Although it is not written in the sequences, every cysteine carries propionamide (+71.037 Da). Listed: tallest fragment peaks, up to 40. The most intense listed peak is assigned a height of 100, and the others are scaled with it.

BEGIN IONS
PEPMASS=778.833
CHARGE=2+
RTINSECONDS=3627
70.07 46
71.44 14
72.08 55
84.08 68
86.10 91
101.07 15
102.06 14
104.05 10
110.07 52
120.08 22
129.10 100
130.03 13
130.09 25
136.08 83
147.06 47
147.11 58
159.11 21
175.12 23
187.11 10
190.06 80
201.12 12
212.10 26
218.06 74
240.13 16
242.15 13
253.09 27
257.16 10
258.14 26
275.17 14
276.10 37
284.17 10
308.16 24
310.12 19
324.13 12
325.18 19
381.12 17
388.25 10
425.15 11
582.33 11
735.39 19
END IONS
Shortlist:
1. (+43.01)-CYSCGEFGHIQK	0.90
Chemical formula: C66H97N19O21S2; Intensity explained: 63%; Backbone bonds with an ion: 6 of 11; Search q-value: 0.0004; Protein: CCHC-type zinc finger nucleic acid binding protein (CNBP, P62633); Location: 119-130; Order not shown by the fragments: S3-F7, G8-H9
Peak assignments: 147.11 [y1], 275.17 [y2], 388.25 [y3], 582.33 [y5], 218.06 [b1], 381.12 [b2], 129.10 [y1-H2O], 130.09 [y1-NH3], 257.16 [y2-H2O], 258.14 [y2-NH3], 190.06 [a1], 242.15 [int. IQ], 425.15 [int. YSC], 84.08 [imm(K-NH3)], 86.10 [imm(L/I)], 101.07 [imm(Q)], 102.06 [imm(E)], 110.07 [imm(H)], 120.08 [imm(F)], 136.08 [imm(Y)]

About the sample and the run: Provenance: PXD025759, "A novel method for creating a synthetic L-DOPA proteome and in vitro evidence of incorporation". The analysed material came from Homo sapiens. Sample details: strain: SH-SY5Y; material: cell lysate tryptic digest (pooled, untreated cells); treatment: none (unconverted control digest); dose: none. For digestion, trypsin was used. The data come from Q Exactive.